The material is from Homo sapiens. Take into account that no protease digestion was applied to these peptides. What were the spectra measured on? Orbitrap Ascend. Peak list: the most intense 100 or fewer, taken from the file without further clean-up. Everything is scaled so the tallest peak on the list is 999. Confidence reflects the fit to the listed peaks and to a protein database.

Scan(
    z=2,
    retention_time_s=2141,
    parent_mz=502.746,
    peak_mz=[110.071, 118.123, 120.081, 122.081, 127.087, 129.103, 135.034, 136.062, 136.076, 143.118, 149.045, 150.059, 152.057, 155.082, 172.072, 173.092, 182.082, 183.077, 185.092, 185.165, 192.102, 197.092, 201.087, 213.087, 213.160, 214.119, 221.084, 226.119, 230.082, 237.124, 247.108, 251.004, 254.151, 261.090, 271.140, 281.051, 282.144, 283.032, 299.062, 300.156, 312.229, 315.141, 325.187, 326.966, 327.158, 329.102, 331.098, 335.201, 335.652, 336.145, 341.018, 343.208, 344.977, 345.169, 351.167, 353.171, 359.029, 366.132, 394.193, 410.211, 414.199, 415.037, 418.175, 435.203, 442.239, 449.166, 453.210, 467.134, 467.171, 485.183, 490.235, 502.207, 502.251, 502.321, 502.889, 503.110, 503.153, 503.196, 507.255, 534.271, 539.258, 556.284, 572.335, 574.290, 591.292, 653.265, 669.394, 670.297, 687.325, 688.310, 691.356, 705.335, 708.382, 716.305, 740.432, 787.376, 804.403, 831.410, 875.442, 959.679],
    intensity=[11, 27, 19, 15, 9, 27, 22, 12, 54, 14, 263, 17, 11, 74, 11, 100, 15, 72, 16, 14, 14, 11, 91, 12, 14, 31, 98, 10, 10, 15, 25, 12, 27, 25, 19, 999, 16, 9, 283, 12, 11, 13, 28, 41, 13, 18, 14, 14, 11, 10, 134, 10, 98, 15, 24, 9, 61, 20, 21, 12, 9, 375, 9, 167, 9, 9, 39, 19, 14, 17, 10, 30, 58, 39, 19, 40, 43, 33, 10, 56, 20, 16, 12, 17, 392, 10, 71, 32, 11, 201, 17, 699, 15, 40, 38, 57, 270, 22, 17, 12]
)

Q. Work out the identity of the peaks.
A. y1 at 150.059, y3 at 435.203, y4 at 534.271, y5 at 591.292, y6 at 705.335, y6++ at 353.171, y7 at 804.403, y8 at 875.442, b2 at 201.087, b3 at 300.156, b4 at 414.199, y2-H2O at 261.090, y3-NH3 at 418.175, y6-H2O at 687.325, y6-NH3 at 688.310, y7-NH3 at 787.376, y7-NH3++ at 394.193, b2-H2O at 183.077, b3-H2O at 282.144, b5-H2O at 453.210, b7-H2O at 708.382, a2 at 173.092, internal VNG at 271.140, internal GVRE at 442.239

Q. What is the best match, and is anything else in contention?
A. EAVNGVREM [0.99]

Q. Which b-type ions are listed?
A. b2, b3 and b4.

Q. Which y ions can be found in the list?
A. y1, y3, y4, y5, y6, y7 and y8.

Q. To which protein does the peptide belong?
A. Eukaryotic translation initiation factor 4 gamma 2 (EIF4G2, P78344), residues 563 to 571.

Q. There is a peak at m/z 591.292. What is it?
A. m/z 591.292: y5, the last 5 residues (GVREM), charge 1+.